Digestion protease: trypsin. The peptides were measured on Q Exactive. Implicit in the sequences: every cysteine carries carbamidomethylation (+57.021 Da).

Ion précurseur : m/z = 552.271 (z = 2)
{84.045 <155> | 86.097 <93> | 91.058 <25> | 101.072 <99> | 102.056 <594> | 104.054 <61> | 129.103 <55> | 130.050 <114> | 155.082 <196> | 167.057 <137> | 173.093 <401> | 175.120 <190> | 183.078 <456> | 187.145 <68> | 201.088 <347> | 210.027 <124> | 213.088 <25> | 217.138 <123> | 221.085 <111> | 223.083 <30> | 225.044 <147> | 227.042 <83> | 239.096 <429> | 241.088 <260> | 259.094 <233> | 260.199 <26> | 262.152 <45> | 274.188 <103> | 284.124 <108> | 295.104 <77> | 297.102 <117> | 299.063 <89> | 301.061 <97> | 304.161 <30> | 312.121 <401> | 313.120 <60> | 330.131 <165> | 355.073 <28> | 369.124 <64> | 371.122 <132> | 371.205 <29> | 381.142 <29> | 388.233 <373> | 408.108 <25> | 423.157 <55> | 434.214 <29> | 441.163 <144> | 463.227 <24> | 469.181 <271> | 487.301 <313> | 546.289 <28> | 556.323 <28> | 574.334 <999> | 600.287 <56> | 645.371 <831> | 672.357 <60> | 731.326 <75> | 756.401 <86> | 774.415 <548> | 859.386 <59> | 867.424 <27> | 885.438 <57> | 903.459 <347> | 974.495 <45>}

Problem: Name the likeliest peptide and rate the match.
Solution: EAEEASVNVR
Match confidence: firm

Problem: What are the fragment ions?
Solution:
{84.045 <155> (immonium E-H2O) | 86.097 <93> (n/a) | 91.058 <25> (n/a) | 101.072 <99> (n/a) | 102.056 <594> (a1) | 104.054 <61> (n/a) | 129.103 <55> (n/a) | 130.050 <114> (n/a) | 155.082 <196> (n/a) | 167.057 <137> (n/a) | 173.093 <401> (a2) | 175.120 <190> (y1) | 183.078 <456> (b2-H2O) | 187.145 <68> (n/a) | 201.088 <347> (b2) | 210.027 <124> (n/a) | 213.088 <25> (n/a) | 217.138 <123> (n/a) | 221.085 <111> (n/a) | 223.083 <30> (n/a) | 225.044 <147> (n/a) | 227.042 <83> (n/a) | 239.096 <429> (n/a) | 241.088 <260> (n/a) | 259.094 <233> (int(EE)) | 260.199 <26> (n/a) | 262.152 <45> (n/a) | 274.188 <103> (y2) | 284.124 <108> (n/a) | 295.104 <77> (n/a) | 297.102 <117> (n/a) | 299.063 <89> (n/a) | 301.061 <97> (n/a) | 304.161 <30> (n/a) | 312.121 <401> (b3-H2O) | 313.120 <60> (n/a) | 330.131 <165> (b3) | 355.073 <28> (n/a) | 369.124 <64> (n/a) | 371.122 <132> (n/a) | 371.205 <29> (y3-NH3) | 381.142 <29> (n/a) | 388.233 <373> (y3) | 408.108 <25> (n/a) | 423.157 <55> (n/a) | 434.214 <29> (n/a) | 441.163 <144> (b4-H2O) | 463.227 <24> (n/a) | 469.181 <271> (n/a) | 487.301 <313> (y4) | 546.289 <28> (n/a) | 556.323 <28> (y5-H2O) | 574.334 <999> (y5) | 600.287 <56> (n/a) | 645.371 <831> (y6) | 672.357 <60> (n/a) | 731.326 <75> (n/a) | 756.401 <86> (y7-H2O) | 774.415 <548> (y7) | 859.386 <59> (n/a) | 867.424 <27> (n/a) | 885.438 <57> (n/a) | 903.459 <347> (y8) | 974.495 <45> (y9)}